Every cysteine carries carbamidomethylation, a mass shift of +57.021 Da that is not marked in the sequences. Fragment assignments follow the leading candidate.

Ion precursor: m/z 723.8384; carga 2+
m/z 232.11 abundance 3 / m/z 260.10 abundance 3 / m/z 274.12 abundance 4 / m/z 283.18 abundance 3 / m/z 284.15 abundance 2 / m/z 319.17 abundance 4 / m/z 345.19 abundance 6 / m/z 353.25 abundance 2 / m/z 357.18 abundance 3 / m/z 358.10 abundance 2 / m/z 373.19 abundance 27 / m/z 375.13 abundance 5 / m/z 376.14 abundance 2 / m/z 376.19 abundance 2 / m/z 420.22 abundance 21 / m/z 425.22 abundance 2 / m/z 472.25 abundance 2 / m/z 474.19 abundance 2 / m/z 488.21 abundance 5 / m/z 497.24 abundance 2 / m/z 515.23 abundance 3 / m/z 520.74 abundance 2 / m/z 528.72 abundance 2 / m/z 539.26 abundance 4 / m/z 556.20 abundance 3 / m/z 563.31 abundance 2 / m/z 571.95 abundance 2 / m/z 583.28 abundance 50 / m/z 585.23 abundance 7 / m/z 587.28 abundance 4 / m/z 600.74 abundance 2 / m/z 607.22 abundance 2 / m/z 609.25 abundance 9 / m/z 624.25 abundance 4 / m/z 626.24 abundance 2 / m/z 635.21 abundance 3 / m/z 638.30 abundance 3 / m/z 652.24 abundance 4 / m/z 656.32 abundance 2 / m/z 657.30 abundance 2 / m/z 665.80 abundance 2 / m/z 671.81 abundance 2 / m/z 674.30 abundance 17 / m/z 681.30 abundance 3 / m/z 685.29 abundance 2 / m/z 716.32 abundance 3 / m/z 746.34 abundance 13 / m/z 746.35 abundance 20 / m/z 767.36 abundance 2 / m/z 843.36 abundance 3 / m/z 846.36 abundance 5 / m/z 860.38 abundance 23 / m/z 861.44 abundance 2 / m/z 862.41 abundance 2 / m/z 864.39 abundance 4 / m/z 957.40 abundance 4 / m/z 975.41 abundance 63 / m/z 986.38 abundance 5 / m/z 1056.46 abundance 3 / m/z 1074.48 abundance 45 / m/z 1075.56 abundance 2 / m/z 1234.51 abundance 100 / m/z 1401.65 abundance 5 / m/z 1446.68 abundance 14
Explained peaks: 319.17 (y3) | 420.22 (y4) | 583.28 (y5) | 746.35 (y6) | 860.38 (y7) | 975.41 (y8) | 488.21 (y8^2) | 1074.48 (y9) | 1234.51 (y10) | 674.30 (y11^2) | 373.19 (b3) | 472.25 (b4) | 587.28 (b5) | 864.39 (b7) | 843.36 (y7-NH3) | 957.40 (y8-H2O) | 1056.46 (y9-H2O) | 609.25 (y10-NH3^2) | 665.80 (y11-NH3^2) | 846.36 (b7-H2O) | 345.19 (a3) | 274.12 (internal LC) | 556.20 (internal DNYY)
Proposed peptide: VLCVDNYYTGSR [0.99]
Mass error: +0.9 ppm | Intensity explained: 76% | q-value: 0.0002 | Species: Caulobacter vibrioides | Measured neutral mass: 1445.662 Da | Peptide ends: one end was not made by the enzyme | Order taken from the database: G10-R12

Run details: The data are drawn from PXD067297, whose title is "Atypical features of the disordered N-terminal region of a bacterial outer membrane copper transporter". The sample was taken from Caulobacter vibrioides NA1000. Conditions of this sample: strain: NA1000; medium: PYE. Enzyme: trypsin. Spectrometer: timsTOF Pro.